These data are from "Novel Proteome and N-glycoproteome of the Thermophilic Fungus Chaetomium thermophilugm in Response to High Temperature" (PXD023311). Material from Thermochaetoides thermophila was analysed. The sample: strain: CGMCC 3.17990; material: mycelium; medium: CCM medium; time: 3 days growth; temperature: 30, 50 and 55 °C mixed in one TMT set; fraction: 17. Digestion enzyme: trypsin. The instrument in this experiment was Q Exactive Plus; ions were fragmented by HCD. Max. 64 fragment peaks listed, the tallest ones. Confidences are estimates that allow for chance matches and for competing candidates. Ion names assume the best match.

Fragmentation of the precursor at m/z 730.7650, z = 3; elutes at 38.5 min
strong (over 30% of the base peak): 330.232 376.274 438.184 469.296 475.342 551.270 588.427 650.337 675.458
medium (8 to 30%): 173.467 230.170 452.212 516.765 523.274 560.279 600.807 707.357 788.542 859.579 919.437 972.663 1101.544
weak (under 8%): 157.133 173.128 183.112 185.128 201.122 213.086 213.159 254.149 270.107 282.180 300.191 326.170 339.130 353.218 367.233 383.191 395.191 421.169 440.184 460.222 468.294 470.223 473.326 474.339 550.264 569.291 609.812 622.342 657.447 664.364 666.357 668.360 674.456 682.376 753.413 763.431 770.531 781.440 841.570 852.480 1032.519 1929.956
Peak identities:
376.274,y1 +K[TMT6plex]
475.342,y2 +V
588.427,y3 +I
675.458,y4 +S
788.542,y5 +L
859.579,y6 +A
972.663,y7 +L
438.184,b2 +[TMT6plex]-GC[Trioxidation]
551.270,b3 +I
650.337,b4 +V
707.357,b5 +G
919.437,b7 +PD
1032.519,b8 +L
657.447,y4-H2O
770.531,y5-H2O
841.570,y6-H2O
1101.544,b9-H2O
523.274,a3
622.342,a4
157.133,int. LA-CO
173.128,int. LS-CO
183.112,int. LS-H2O
185.128,int. LA
201.122,int. LS
213.086,int. PD
213.159,int. IV
254.149,int. VGP
270.107,int. GPD
282.180,int. LSV-H2O
300.191,int. LSV
326.170,int. PDL
367.233,int. IVGP
383.191,int. GPDL
230.170,intact tag
Likeliest peptide: [TMT6plex]-GC[Trioxidation]IVGPDLSVLALSIVK[TMT6plex] - 90%
Modifications: a TMT 6/10/11-plex tag on the N-terminus, trioxidation on C2 and a TMT 6/10/11-plex tag on K17; Explained intensity: 77%; Backbone bonds with an ion: 13 of 16; From protein: 40S ribosomal protein S6 (CTHT_0005340, G0RY43); Protein positions: 99-115; Order taken from the database: G1-C2, P6-D7, S9-V10